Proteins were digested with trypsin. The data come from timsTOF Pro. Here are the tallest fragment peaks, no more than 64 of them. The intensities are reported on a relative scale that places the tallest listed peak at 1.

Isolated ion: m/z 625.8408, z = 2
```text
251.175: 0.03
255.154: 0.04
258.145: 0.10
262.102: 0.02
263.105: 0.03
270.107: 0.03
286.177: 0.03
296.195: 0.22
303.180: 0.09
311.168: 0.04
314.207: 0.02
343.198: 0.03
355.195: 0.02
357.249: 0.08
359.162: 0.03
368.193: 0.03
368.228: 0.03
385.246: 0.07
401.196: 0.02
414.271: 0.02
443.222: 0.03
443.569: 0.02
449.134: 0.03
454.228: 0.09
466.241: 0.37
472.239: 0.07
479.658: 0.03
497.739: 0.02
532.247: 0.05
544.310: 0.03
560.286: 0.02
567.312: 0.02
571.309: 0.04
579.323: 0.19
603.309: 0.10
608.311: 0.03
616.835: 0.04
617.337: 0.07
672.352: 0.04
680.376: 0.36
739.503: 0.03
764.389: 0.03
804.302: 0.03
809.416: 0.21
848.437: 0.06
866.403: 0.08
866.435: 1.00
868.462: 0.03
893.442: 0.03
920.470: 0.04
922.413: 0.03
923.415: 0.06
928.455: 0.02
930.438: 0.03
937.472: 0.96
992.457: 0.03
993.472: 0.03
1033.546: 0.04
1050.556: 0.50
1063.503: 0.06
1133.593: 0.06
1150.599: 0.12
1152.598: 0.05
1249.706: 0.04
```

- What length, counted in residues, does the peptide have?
  12 residues in total.

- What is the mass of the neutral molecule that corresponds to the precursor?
  Neutral mass: 1249.667 Da; formula: (m/z − 1.00728) × 2.

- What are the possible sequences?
  VTLAGETIYGAR
Confidence: 99%
Competing matches: none in contention

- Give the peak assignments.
  303.180  y3+
466.241  y4+
579.323  y5+
680.376  y6+
809.416  y7+
866.435  y8+
937.472  y9+
1050.556  y10+
314.207  b3+
385.246  b4+
571.309  b6+
672.352  b7+
848.437  y8-H2O+
1133.593  y11-H2O+
296.195  b3-H2O+
357.249  a4+
616.835  precursor-H2O++
286.177  TLA internal
343.198  TLAG internal